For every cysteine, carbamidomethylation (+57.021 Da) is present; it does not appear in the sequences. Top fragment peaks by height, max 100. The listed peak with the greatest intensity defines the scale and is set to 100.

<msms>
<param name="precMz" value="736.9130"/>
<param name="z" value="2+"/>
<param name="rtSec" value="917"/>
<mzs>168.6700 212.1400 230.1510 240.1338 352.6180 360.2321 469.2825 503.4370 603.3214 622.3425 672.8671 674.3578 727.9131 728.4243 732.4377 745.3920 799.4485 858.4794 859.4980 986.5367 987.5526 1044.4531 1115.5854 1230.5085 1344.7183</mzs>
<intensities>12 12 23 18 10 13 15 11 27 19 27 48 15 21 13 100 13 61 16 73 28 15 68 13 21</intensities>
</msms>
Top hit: KTKEQIAAAAAASGR [99%]
Chemical formula: C61H109N21O21; Theoretical neutral mass: 1471.8107 Da; Error: +0.5 ppm; Share of listed intensity explained: 76%; Backbone bonds with an ion: 8 of 14; Neutral mass: 1471.811 Da
Interpreted peaks: b2-H2O 212.14 | b2 230.15 | b4-H2O 469.28 | y7 603.32 | y13^2 622.34 | y14^2 672.87 | y8 674.36 | parent-H2O^2 727.91 | b6 728.42 | y9 745.39 | y10 858.48 | y11 986.54 | y12 1115.59 | y14 1344.72

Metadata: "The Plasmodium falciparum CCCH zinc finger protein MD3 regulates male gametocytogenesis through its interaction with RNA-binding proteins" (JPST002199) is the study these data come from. Recorded for this sample: organism: Plasmodium falciparum. The digest was prepared with trypsin. Ions fragmented via HCD.